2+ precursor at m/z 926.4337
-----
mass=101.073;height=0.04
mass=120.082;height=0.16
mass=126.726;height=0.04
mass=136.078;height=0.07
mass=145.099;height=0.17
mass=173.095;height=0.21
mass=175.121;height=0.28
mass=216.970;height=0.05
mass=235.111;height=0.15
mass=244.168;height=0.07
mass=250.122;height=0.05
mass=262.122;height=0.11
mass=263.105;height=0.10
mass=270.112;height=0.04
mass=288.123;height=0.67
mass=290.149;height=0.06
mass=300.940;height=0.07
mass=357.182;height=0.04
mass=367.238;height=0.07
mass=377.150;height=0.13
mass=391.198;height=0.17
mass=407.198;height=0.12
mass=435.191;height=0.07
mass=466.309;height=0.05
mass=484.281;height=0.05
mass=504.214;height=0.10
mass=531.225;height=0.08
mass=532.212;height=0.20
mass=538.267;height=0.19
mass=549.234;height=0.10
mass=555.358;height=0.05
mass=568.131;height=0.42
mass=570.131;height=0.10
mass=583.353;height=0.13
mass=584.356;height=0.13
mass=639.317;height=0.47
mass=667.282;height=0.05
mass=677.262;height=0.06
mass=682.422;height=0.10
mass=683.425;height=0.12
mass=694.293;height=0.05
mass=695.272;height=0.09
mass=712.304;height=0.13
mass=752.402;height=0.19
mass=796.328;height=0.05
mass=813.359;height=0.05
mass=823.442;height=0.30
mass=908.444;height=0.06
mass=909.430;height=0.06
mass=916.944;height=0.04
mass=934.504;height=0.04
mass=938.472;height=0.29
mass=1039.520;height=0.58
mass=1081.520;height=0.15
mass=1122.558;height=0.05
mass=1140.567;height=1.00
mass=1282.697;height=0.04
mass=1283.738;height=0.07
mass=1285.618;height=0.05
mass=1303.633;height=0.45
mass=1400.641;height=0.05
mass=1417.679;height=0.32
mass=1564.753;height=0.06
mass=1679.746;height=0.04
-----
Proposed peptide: TADFNYTTDAITFTDR, secure, 99%
PTMs: none
Calculated monoisotopic mass: 1850.8323 Da
Error: +11.1 ppm
Backbone bonds with an ion: 14 of 15
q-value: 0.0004
Specificity: one end was not made by the enzyme
Residues whose order the peaks leave open: T1-A2
Peak annotations:
| m/z | ion |
|---|---|
| 175.12 | y1 |
| 290.15 | y2 |
| 391.20 | y3 |
| 538.27 | y4 |
| 639.32 | y5 |
| 752.40 | y6 |
| 823.44 | y7 |
| 938.47 | y8 |
| 1039.52 | y9 |
| 1140.57 | y10 |
| 1303.63 | y11 |
| 1417.68 | y12 |
| 1564.75 | y13 |
| 173.10 | b2 |
| 288.12 | b3 |
| 435.19 | b4 |
| 549.23 | b5 |
| 712.30 | b6 |
| 813.36 | b7 |
| 1122.56 | y10-H2O |
| 1285.62 | y11-H2O |
| 1400.64 | y12-NH3 |
| 270.11 | b3-H2O |
| 531.23 | b5-H2O |
| 532.21 | b5-NH3 |
| 694.29 | b6-H2O |
| 695.27 | b6-NH3 |
| 796.33 | b7-NH3 |
| 145.10 | a2 |
| 407.20 | a4 |
| 235.11 | internal DF-CO |
| 262.12 | internal FN |
| 263.11 | internal DF |
| 377.15 | internal DFN |
| 120.08 | imm(F) |
| 136.08 | imm(Y) |

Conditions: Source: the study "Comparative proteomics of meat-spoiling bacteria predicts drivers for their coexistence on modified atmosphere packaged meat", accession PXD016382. Experimental condition: material: bacterial cells; medium: meat simulation medium; time: exponential growth phase. The digesting enzyme was trypsin. The spectra come from Q Exactive HF-X, and fragmentation was by HCD.